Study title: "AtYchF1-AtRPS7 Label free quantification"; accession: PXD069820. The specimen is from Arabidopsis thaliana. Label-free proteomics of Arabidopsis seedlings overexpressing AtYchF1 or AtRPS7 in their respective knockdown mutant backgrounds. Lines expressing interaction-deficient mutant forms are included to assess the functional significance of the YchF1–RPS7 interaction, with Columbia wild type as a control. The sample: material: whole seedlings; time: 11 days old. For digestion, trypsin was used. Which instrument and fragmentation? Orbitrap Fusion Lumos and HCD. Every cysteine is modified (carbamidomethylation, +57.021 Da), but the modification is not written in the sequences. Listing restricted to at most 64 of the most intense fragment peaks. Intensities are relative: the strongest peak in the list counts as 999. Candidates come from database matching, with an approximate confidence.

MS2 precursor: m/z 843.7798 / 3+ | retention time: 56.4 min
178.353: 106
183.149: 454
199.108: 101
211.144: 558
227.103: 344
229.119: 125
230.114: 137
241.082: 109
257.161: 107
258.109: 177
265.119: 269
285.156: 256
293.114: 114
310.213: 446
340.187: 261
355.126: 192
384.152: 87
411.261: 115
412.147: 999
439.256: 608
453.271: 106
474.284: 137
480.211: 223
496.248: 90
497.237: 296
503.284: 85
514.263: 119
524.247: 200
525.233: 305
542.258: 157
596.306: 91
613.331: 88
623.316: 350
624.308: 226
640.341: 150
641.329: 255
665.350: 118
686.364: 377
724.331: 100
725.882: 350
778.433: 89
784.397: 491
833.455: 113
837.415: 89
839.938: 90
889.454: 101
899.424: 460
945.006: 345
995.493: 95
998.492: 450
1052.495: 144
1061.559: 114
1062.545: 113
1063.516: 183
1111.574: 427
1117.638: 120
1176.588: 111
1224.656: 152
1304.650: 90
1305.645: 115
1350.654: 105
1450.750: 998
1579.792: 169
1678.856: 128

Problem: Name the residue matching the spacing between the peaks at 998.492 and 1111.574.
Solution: The interval measures 113.082 and matches leucine or isoleucine (L/I), residue mass 113.084.

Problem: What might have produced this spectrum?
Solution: QENGLVPIVEPEILVDGSHDIQK
Estimated probability: 0.99

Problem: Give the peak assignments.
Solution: 412.147 [b4-NH3]; 1450.750 [y13]; 439.256 [internal-PIVE]; 211.144 [internal-PI]; 784.397 [y7]; 899.424 [y8]; 183.149 [internal-PI-CO]; 998.492 [y9]; 310.213 [internal-LVP]; 1111.574 [y10]; 725.882 [y13 2+]; 623.316 [b6-H2O]; 945.006 [y17 2+]; 227.103 [internal-EP]; 525.233 [b5-NH3]; 340.187 [internal-PEI]; 285.156 [internal-NGL]; 641.329 [b6]; 524.247 [b5-H2O]; 355.126 [b3-NH3]; 258.109 [b2]; 1579.792 [y14]; 542.258 [b5]; 1224.656 [y11]; 640.341 [y5]; 230.114 [a2]; 1678.856 [y15]; 229.119 [internal-VE]; 514.263 [a5]; 665.350 [internal-PIVEPE]; 1061.559 [b10-H2O]; 1062.545 [b10-NH3]; 833.455 [b8-H2O]; 241.082 [b2-NH3]; 257.161 [y2-H2O]; 453.271 [internal-PEIL]; 199.108 [internal-EP-CO]; 839.938 [y15 2+]; 613.331 [a6]; 503.284 [y4]